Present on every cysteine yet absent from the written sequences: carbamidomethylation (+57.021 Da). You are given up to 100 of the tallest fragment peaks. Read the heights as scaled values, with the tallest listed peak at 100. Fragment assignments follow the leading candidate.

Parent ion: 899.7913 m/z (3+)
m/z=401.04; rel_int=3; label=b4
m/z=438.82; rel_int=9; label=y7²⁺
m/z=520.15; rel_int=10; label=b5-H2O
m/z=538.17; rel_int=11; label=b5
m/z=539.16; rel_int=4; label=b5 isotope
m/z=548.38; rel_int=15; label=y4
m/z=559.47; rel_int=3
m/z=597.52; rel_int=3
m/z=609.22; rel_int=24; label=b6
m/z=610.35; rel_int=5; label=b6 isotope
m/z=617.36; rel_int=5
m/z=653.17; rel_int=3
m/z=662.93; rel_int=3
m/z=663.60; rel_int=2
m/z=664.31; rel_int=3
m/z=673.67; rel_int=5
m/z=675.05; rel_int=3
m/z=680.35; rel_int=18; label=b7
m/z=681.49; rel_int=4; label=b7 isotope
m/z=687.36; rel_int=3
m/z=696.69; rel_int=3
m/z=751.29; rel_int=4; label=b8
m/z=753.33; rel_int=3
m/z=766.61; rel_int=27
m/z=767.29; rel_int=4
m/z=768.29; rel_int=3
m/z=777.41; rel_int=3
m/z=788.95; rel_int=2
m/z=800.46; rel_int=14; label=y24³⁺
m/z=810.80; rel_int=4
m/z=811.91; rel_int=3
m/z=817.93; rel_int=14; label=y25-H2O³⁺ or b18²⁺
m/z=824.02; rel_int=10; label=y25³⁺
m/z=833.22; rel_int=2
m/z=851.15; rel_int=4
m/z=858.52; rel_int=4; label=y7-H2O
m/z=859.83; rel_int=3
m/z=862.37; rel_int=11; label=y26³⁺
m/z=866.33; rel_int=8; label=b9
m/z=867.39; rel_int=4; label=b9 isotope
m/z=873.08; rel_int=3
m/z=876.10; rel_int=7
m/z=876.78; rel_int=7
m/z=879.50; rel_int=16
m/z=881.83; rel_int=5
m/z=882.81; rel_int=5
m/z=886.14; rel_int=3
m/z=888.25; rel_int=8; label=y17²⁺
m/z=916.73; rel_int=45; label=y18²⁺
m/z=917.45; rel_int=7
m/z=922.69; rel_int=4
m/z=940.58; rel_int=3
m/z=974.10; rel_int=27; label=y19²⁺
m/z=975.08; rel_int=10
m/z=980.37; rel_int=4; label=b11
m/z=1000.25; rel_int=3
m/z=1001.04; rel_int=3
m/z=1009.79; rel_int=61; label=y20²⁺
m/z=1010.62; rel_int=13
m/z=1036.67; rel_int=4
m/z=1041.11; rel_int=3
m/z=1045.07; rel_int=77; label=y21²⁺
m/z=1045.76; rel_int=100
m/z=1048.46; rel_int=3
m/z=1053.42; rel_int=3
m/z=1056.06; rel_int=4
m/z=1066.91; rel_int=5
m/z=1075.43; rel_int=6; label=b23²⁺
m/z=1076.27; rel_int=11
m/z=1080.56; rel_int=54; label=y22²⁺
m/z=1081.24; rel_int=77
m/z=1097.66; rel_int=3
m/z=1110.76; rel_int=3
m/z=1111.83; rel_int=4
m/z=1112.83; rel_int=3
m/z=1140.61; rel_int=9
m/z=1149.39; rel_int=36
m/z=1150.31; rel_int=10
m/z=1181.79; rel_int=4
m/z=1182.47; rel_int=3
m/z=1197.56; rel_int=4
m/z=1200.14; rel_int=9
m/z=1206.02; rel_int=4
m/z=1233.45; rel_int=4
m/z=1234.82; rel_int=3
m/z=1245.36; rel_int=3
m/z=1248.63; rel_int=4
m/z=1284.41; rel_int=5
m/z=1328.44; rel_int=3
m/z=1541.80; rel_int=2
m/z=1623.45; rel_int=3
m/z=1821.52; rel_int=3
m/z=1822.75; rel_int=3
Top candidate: [+42.0106]-ADATHAAADGGVATILASADGRDFLLR (near certain, 99%)
Intensity explained: 47%
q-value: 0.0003
Species: Oryza sativa
Precursor neutral mass: 2696.352 Da
Residues whose order the peaks leave open: V12-D20, G21-D23, F24-R27

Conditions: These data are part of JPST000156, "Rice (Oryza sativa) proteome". The sample originates from Oryza sativa. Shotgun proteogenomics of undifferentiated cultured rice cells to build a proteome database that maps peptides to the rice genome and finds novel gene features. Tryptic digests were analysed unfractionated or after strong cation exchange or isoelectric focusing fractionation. The proteins underwent trypsin digestion. Spectra from LTQ Orbitrap. Fragments were measured at unit resolution, so match them within 0.5 m/z.